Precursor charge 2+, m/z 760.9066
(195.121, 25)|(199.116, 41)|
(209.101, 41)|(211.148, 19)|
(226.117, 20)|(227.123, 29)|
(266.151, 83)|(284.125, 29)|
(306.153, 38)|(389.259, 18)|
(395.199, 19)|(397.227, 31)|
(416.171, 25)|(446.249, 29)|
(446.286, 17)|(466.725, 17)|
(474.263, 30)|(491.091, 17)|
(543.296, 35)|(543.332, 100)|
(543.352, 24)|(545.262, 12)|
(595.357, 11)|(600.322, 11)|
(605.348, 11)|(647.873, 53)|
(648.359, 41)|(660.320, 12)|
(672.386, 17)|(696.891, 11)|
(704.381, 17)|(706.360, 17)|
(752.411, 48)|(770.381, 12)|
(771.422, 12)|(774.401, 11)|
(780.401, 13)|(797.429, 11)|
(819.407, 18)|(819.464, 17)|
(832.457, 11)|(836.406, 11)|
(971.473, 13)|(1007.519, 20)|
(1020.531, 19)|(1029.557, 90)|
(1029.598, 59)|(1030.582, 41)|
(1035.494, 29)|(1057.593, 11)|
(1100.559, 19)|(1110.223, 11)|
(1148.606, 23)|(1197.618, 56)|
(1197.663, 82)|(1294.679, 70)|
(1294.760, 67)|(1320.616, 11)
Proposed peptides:
1) EPPPAPLFEPGELK [99%]
Elemental formula: C72H109N15O21 | Calculated mass: 1519.7922 Da | Backbone bonds with an ion: 7 of 13 | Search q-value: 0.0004 | Measured neutral mass: 1519.799 Da | Stretches of unproven order: E1-P2, P6-L7, F8-E9, G11-K14
Assigned peaks: 266.151 (internal-PPA) | 284.125 (internal-EPG) | 306.153 (b3-H2O+) | 446.249 (y4+) | 543.332 (y5+) | 647.873 (y12++) | 752.411 (prec-NH3++) | 819.407 (y7+) | 1029.557 (y9+) | 1100.559 (y10+) | 1197.663 (y11+) | 1294.679 (y12+)

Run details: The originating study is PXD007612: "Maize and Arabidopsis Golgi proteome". Species in the dataset: Arabidopsis thaliana and Zea mays. Digest: trypsin. Acquired on TripleTOF 5600.